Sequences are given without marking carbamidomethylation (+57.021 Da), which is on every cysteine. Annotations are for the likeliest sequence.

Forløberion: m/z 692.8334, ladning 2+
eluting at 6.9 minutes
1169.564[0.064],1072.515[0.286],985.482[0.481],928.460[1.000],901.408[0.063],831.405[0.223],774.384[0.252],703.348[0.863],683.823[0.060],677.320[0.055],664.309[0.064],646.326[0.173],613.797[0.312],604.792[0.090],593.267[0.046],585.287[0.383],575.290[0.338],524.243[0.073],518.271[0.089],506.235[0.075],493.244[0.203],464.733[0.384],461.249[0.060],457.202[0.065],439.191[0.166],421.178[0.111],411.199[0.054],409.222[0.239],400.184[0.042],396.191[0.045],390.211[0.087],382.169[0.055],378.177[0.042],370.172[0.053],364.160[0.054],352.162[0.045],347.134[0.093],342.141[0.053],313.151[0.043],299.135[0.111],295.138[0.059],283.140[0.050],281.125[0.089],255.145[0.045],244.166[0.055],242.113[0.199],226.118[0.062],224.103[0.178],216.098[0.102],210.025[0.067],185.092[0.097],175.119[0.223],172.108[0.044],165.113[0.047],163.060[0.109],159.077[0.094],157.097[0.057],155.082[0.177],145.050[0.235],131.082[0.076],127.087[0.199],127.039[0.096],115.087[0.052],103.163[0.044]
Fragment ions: 127.087 -> int GP-CO | 131.082 -> a2 | 155.082 -> int GP | 157.097 -> int PS-CO | 159.077 -> b2 | 175.119 -> y1 | 185.092 -> int PS | 216.098 -> b3 | 224.103 -> int GPS-H2O | 226.118 -> int AGP | 242.113 -> int GPS | 283.140 -> int GPGA | 295.138 -> b4-H2O | 299.135 -> int GPSG | 313.151 -> b4 | 382.169 -> b5-H2O | 390.211 -> y4 | 400.184 -> b5 | 411.199 -> int PGAGAG | 439.191 -> b6-H2O | 457.202 -> b6 | 461.249 -> y5 | 464.733 -> y12++ | 493.244 -> y13++ | 518.271 -> y6 | 575.290 -> y7 | 585.287 -> y15++ | 593.267 -> b8-H2O | 604.792 -> y16-H2O++ | 613.797 -> y16++ | 646.326 -> y8 | 664.309 -> b9-H2O | 683.823 -> p-H2O++ | 703.348 -> y9 | 774.384 -> y10 | 831.405 -> y11 | 928.460 -> y12 | 985.482 -> y13 | 1072.515 -> y14 | 1169.564 -> y15
Putative peptide: SAGPSGPGAGAGGAGGTR
Confidence in the match: 99%
Elemental formula: C54H89N21O22
Precursor error: +2.3 ppm
Backbone bonds with an ion: 14 of 17
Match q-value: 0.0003
Source protein: Uncharacterized protein (CHLRE_01g009850v5, A0A2K3E5B7)
Precursor neutral mass: 1383.652 Da
Peptide ends: one end was not made by the enzyme

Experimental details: Derived from Chlamydomonas reinhardtii. Recorded for this sample: strain: 21gr (CC-1690, mt+); genotype: wild type; material: cilia. Enzyme: trypsin. MS instrument: Q Exactive HF | fragmentation: HCD.